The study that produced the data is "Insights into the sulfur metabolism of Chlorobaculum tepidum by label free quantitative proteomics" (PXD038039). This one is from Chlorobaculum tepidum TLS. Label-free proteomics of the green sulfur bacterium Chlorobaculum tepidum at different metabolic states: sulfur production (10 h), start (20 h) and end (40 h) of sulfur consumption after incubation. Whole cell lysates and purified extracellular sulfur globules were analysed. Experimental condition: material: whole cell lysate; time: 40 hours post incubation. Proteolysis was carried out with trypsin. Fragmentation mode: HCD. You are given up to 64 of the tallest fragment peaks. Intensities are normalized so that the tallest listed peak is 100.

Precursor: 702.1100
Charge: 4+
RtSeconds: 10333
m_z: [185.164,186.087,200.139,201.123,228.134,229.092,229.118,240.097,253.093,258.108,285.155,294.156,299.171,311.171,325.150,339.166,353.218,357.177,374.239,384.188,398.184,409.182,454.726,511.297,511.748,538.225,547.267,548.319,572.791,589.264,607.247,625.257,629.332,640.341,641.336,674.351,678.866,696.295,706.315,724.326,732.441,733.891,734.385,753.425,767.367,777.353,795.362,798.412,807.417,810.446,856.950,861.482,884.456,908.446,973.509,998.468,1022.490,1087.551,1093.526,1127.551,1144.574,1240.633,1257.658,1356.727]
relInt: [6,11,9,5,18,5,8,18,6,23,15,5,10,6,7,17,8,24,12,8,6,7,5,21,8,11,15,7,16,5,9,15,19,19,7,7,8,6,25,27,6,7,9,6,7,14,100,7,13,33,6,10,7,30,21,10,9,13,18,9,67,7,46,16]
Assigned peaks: 374.239 y3 | 511.297 y4 | 640.341 y5 | 753.425 y6 | 810.446 y7 | 973.509 y8 | 1087.551 y9 | 1144.574 y10 | 572.791 y10^2 | 1257.658 y11 | 629.332 y11^2 | 1356.727 y12 | 678.866 y12^2 | 807.417 y14^2 | 856.950 y15^2 | 294.156 b3 | 409.182 b4 | 538.225 b5 | 625.257 b6 | 724.326 b7 | 795.362 b8 | 398.184 b8^2 | 908.446 b9 | 454.726 b9^2 | 1022.490 b10 | 511.748 b10^2 | 1093.526 b11 | 547.267 b11^2 | 1127.551 y10-17 | 1240.633 y11-17 | 733.891 y13-18^2 | 734.385 y13-17^2 | 798.412 y14-18^2 | 607.247 b6-18 | 706.315 b7-18 | 777.353 b8-18 | 767.367 a8 | 186.087 NA internal | 200.139 IN-28 internal | 201.123 VE-28 internal | 228.134 IN internal | 229.118 VE internal | 240.097 EQ-18 internal | 253.093 HD internal | 258.108 EQ internal | 285.155 NAV internal | 299.171 AIN internal | 339.166 VEQ-18 internal | 357.177 VEQ internal
What it could be:
  GVHDESVAINAVEQVLGNYGIEHNLK (confidence 99%)
Intensity explained: 89% | Bonds covered: 20 of 25 | Neutral mass: 2804.411 Da | Stretches of unproven order: G1-H3, E13-Q14, N24-K26